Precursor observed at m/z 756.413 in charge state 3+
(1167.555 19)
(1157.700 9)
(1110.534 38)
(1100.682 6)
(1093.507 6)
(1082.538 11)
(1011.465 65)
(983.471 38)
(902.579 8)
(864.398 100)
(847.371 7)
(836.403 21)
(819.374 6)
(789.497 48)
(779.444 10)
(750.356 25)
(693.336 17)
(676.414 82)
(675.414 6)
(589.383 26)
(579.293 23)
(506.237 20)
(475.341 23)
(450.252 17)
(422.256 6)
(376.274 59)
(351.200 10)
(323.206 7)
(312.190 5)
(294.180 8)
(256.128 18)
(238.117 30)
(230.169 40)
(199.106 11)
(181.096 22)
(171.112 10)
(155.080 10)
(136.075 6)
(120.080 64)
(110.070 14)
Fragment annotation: 376.27 y1, 475.34 y2, 589.38 y3, 676.41 y4, 789.50 y5, 902.58 y6, 1100.68 y8, 1157.70 y9, 450.25 b2, 579.29 b3, 693.34 b4, 750.36 b5, 864.40 b6, 1011.47 b7, 1110.53 b8, 1167.56 b9, 779.44 y13-NH3^2, 847.37 b6-NH3, 1093.51 b8-NH3, 422.26 a2, 836.40 a6, 983.47 a7, 1082.54 a8, 155.08 int GP, 171.11 int PT-CO, 181.10 int PT-H2O, 199.11 int PT, 238.12 int GPT-H2O, 256.13 int GPT, 294.18 int PTI-H2O, 312.19 int PTI, 120.08 F immonium, 136.08 Y immonium, 230.17 intact tag
Candidate: (+229.16)-GYENGNFVGPTIISNVK(+229.16)
Confidence: high, 99%
Not ruled out: nothing close
Formula: C97[13C]8H165N23[15N]2O30
Calculated monoisotopic mass: 2266.2363 Da
Explained intensity: 93%
Neutral mass: 2266.217 Da
Stretches of unproven order: G1-Y2, P10-T11

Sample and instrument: The peptides come from proteins digested with trypsin. The fragmentation method was HCD.